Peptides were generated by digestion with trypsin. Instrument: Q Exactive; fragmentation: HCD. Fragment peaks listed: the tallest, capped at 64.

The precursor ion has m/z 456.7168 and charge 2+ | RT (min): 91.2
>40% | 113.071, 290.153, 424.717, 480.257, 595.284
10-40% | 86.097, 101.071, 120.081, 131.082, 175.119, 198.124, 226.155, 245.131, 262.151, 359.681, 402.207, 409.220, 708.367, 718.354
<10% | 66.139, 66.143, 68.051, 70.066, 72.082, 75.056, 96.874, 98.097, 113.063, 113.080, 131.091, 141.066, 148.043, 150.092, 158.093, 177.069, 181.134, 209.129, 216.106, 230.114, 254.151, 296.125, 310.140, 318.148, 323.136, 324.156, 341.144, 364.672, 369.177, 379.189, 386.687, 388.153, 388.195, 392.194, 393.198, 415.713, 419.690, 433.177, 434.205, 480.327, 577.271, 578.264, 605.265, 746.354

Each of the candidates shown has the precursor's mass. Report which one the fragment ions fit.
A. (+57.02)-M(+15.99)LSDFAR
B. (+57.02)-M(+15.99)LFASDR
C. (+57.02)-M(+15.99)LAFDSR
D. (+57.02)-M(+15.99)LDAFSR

Answer: D ((+57.02)-M(+15.99)LDAFSR). Count the b and y ions that match: 4 for A, 4 for B, 5 for C and 8 for D.

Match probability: 90%
Marked peaks: 595.284 = y(5); 290.153 = a(2); 424.717 = precursor-64^2; 480.257 = y(4); 262.151 = y(2); 409.220 = y(3); 708.367 = y(6); 120.081 = imm F; 86.097 = imm L/I; 175.119 = y(1); 318.148 = b(2); 177.069 = a(1); 433.177 = b(3); 254.151 = b(2)-64; 369.177 = b(3)-64; 158.093 = y(1)-17; 577.271 = y(5)-18; 392.194 = y(3)-17